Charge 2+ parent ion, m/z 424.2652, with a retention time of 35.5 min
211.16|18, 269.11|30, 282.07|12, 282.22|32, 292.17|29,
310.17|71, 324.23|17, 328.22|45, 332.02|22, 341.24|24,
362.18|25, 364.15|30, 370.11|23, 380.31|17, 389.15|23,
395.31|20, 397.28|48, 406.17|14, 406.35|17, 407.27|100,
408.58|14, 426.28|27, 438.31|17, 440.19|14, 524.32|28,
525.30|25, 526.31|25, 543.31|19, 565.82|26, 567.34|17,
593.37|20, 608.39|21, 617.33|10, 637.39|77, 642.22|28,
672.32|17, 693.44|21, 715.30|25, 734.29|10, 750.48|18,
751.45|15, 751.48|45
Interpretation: PLLTLYK, 95%
Precursor mass error: -6.7 ppm | Share of listed intensity explained: 31% | Bonds covered: 4 of 6 | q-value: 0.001 | Taxon: Caulobacter vibrioides | Order not shown by the fragments: T4-L5, Y6-K7
Assignments: b4-H2O at 407.27 | y5 at 637.39 | y2 at 310.17 | int. LLT at 328.22 | y2-H2O at 292.17 | y6 at 750.48 | b3 at 324.23

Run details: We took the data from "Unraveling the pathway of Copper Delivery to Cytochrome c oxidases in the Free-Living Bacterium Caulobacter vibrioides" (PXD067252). Species sampled: Caulobacter vibrioides NA1000. Recorded for this sample: strain: NA1000; material: whole cells. Proteins were cut into peptides with trypsin. Instrument = timsTOF Pro.